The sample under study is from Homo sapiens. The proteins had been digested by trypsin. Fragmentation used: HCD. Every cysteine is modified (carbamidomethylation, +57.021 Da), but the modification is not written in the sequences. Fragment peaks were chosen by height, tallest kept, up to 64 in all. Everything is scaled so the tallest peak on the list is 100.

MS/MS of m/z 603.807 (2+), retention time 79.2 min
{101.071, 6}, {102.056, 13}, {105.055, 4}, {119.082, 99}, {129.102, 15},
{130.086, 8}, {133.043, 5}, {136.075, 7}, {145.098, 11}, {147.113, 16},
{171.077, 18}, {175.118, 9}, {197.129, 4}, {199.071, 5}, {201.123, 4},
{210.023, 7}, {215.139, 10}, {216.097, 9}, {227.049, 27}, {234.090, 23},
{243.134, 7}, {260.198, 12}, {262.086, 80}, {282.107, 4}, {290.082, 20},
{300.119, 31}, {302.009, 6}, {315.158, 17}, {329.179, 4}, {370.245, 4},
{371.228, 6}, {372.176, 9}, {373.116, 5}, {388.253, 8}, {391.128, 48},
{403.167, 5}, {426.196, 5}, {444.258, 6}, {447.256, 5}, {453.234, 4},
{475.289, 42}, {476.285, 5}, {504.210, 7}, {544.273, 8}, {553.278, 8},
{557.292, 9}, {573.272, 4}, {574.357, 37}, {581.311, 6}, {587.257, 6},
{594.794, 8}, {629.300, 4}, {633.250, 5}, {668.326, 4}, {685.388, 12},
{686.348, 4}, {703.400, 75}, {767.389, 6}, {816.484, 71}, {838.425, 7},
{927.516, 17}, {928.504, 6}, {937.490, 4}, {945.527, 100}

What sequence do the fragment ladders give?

The precursor m/z of 603.807 at charge 2+ translates to a neutral mass of 1205.599 Da.

Take water plus a proton (19.018) as the start and read the y series from the C-terminus:
y1 147.113: +128.095 = K
y2 260.198: +113.085 = L/I
y3 388.253: +128.055 = Q
y4 475.289: +87.036 = S
y5 574.357: +99.068 = V
y6 703.400: +129.043 = E
y7 816.484: +113.084 = L/I
y8 945.527: +129.043 = E
Taking the last y ion from MH+ leaves 261.08 = maybe C(+57.02) + T, or M(+15.99) + N; order not shown

b series read N-terminus first; origin at a proton (1.007):
b2 262.086: +261.079 = maybe C(+57.02) + T, or M(+15.99) + N; order not shown
b3 391.128: +129.042 = E
b4 504.210: +113.082 = L/I
b5 633.250: +129.040 = E

Sequence with mass gaps: {261.079}ELEVSQLK. Read L as L or I.

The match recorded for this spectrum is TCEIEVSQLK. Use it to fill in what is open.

- TC(cam): calculated 261.078, observed 261.079
Its calculated mass is 1205.596 Da, and the precursor gives 1205.599.

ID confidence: 99%
Labelled peaks: 147.113: y1; 260.198: y2; 388.253: y3; 475.289: y4; 574.357: y5; 703.400: y6; 816.484: y7; 945.527: y8; 553.278: y9^2+; 262.086: b2; 391.128: b3; 504.210: b4; 633.250: b5; 129.102: y1-18; 130.086: y1-17; 370.245: y3-18; 371.228: y3-17; 685.388: y6-18; 927.516: y8-18; 928.504: y8-17; 544.273: y9-18^2+; 373.116: b3-18; 234.090: a2; 215.139: internal EI-28; 216.097: internal SQ; 243.134: internal EI; 290.082: internal CE; 372.176: internal EIE; 403.167: internal CEI; 101.071: Imm-Q; 102.056: Imm-E; 133.043: Imm-C(cam)